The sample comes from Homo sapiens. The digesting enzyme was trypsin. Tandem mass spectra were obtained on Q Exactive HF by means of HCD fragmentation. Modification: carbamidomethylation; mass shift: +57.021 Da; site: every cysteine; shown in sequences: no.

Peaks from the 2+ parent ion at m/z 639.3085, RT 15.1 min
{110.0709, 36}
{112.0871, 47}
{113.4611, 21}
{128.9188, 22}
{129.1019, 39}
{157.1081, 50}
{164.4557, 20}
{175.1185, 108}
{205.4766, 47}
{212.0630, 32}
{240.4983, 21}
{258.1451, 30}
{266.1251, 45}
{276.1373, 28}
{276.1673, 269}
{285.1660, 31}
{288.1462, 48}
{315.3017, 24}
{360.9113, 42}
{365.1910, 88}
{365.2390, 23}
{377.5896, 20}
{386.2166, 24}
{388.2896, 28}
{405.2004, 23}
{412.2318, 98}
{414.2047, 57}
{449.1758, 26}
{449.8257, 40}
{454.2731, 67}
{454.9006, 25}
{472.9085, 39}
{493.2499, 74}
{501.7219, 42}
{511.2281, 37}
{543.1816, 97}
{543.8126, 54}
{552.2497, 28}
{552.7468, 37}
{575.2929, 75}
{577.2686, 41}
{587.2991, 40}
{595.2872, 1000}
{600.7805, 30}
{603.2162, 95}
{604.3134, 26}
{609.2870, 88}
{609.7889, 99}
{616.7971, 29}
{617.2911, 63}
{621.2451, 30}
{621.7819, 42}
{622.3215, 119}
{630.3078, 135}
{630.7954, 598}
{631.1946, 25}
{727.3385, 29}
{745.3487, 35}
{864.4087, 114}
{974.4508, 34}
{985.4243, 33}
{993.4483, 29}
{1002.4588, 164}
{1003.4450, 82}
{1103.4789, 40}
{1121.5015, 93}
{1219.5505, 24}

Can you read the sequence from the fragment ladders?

With m/z 639.3085 and charge 2+, the precursor has a neutral mass of 1276.602 Da.

For the y series, read from the C-terminus and start from water plus a proton (19.018):
y1 175.1185: +156.1007 = R
y2 276.1673: +101.0488 = T
y? 727.3385: +451.1712 = a stretch of undetermined residues
y? 864.4087: +137.0702 = H
y? 993.4483: +129.0396 = E
y? 1121.5015: +128.0532 = Q
MH+ - last y ion: 156.11 = R

The b series goes from the N-terminus, and its starting value is a proton (1.007):
b2 285.1660: +284.1587 = a gap consistent with Q + R
b3 414.2047: +129.0387 = E
b? 745.3487: +331.1440 = a stretch of undetermined residues
b? 1002.4588: +257.1101 = a gap consistent with A + W, or E + Q
Final b -> MH+ less water: 257.14 = a gap consistent with E + K, or R + T

b 745.3487 plus y 727.3385 differs from the neutral mass plus two protons by 194.07 = a gap consistent with G + H

Partial sequence: RQEH{194.07}{257.1101}TR.

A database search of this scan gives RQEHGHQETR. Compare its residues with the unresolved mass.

- GH: calculated 194.080, observed 194.07
- QE: calculated 257.101, observed 257.1101
Its calculated mass is 1276.602 Da, and the precursor gives 1276.602.

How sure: confident
Matched peaks: 110.0709 Imm-H; 112.0871 Imm-R-NH3; 157.1081 y1-H2O; 175.1185 y1; 276.1673 y2; 285.1660 b2; 386.2166 a3; 414.2047 b3; 501.7219 b8++; 552.2497 b9++; 552.7468 y9-NH3++; 630.3078 precursor-H2O++; 630.7954 precursor-NH3++; 727.3385 y6; 745.3487 b6; 864.4087 y7; 974.4508 a8; 985.4243 b8-NH3; 993.4483 y8; 1002.4588 b8; 1103.4789 b9; 1121.5015 y9